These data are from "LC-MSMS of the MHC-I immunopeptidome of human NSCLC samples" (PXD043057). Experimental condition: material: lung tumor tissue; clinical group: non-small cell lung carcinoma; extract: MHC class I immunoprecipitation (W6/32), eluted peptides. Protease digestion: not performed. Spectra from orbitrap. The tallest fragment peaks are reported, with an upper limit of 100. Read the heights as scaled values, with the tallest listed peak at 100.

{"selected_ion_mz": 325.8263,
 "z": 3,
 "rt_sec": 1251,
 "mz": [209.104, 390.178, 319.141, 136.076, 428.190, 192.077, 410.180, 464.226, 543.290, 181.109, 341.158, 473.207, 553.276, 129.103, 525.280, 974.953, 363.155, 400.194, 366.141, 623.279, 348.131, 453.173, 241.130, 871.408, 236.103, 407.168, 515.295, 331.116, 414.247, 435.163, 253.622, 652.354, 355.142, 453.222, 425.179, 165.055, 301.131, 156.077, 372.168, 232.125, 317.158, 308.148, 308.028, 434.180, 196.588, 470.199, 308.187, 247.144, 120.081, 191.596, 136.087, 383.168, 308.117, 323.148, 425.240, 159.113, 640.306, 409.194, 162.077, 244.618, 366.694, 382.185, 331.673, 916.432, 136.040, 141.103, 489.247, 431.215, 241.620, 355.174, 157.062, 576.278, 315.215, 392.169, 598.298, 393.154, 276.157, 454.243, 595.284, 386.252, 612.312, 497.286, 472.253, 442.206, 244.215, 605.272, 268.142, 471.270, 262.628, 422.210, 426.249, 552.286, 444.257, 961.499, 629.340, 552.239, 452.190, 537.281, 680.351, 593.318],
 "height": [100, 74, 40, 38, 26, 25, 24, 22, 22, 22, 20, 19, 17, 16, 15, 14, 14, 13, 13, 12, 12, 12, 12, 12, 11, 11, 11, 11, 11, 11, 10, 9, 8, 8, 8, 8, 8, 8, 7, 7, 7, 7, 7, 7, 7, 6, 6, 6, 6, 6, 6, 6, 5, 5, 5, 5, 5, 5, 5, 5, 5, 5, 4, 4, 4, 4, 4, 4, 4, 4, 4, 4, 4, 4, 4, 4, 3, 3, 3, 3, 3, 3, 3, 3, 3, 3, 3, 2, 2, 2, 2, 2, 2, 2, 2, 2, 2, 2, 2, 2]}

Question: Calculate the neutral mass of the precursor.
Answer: It is 974.457 Da, since (m/z − 1.00728) × 3 gives that value.

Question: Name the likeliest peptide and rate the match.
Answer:
  NERSVAHY | 0.99

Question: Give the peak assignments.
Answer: y2+ 319.14; y3+ 390.18; y4+ 489.25; y5+ 576.28; y6++ 366.69; y7++ 431.22; b3+ 400.19; y2-H2O+ 301.13; y3-H2O+ 372.17; y7-H2O++ 422.21; b3-H2O+ 382.19; b3-NH3+ 383.17; b3-H2O++ 191.60; b4-NH3+ 470.20; b6-NH3+ 640.31; int(RSVA) 414.25; int(ERSV) 472.25; Y immonium 136.08